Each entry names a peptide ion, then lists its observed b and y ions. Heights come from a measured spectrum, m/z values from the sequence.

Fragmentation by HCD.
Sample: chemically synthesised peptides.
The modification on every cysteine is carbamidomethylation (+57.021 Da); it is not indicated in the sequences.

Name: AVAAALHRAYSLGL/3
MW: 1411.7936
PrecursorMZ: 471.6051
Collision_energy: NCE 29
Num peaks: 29
132.102 70 y1
171.113 86 b2
189.123 85 y2
242.150 24 b3
302.207 7 y3
313.187 12 b4
384.224 9 b5
389.239 4 y4
395.738 9 b8 2+
431.256 15 b9 2+
458.754 11 y8 2+
497.308 3 b6
512.788 22 b10 2+
515.296 7 y9 2+
550.814 11 y10 2+
552.303 1 y5
556.304 91 b11 2+
586.333 14 y11 2+
612.846 13 b12 2+
621.851 100 y12 2+
634.367 2 b7
641.357 30 b13 2+
671.385 7 y13 2+
779.441 10 y7
861.505 1 b9
916.500 21 y8
1029.584 5 y9
1100.621 4 y10
1111.601 9 b11

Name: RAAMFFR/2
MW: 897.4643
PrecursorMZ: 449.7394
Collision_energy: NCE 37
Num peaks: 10
175.119 100 y1
299.183 14 b3
322.187 6 y2
430.223 54 b4
469.256 12 y3
577.292 57 b5
600.296 15 y4
671.333 39 y5
724.360 13 b6
742.370 74 y6

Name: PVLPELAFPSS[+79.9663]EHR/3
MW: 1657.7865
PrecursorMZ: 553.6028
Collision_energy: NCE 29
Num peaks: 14
175.119 16 y1
197.128 59 b2
310.213 22 b3
312.178 14 y2
396.655 92 y6 2+
470.190 13 y7 2+
536.308 50 b5
649.392 62 b6
675.298 16 y11 2+
720.429 87 b7
792.304 100 y6
867.497 8 b8
939.372 13 y7
1010.409 8 y8

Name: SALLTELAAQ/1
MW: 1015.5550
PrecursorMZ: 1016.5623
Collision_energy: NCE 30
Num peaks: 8
147.076 30 y1
218.114 23 y2
272.160 100 b3
385.245 40 b4
402.235 16 y4
615.335 51 b6
728.419 28 b7
799.456 19 b8

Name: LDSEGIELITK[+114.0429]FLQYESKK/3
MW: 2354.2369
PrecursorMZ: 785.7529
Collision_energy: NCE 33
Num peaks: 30
147.113 14 y1
229.118 100 b2
275.208 10 y2
316.150 19 b3
362.240 31 y3
445.193 4 b4
491.282 24 y4
502.214 11 b5
521.782 4 y8 2+
642.851 11 y9 2+
654.346 46 y5
693.375 38 y10 2+
744.341 11 b7
749.917 36 y11 2+
782.404 48 y6
806.459 31 y12 2+
857.425 5 b8
870.980 69 y13 2+
895.488 51 y7
927.522 26 y14 2+
956.033 98 y15 2+
1020.554 21 y16 2+
1042.557 75 y8
1064.070 76 y17 2+
1121.584 54 y18 2+
1284.695 39 y9
1385.742 95 y10
1498.826 35 y11
1611.911 14 y12
1740.953 8 y13

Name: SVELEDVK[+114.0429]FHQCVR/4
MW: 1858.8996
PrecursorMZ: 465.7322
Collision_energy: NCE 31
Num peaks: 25
175.119 16 y1
187.108 55 b2
274.187 6 y2
281.642 1 y4 2+
316.150 22 b3
350.171 22 y5 2+
396.542 6 y8 3+
423.706 37 y6 2+
429.234 10 b4
434.218 25 y3
477.898 3 y10 3+
515.593 5 y11 3+
544.775 100 y7 2+
558.277 3 b5
562.277 47 y4
594.309 49 y8 2+
651.822 77 y9 2+
673.304 2 b6
699.336 42 y5
716.344 64 y10 2+
772.372 3 b7
772.886 12 y11 2+
837.407 3 y12 2+
846.404 33 y6
1088.542 5 y7

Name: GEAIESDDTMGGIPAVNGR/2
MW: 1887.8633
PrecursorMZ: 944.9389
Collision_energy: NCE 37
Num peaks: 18
175.119 16 y1
187.071 48 b2
232.140 9 y2
258.108 56 b3
346.183 16 y3
371.193 4 b4
445.252 7 y4
516.289 5 y5
613.342 100 y6
726.426 5 y7
783.447 12 y8
840.469 39 y9
971.509 20 y10
1072.557 24 y11
1187.584 13 y12
1302.611 7 y13
1389.643 19 y14
1518.685 11 y15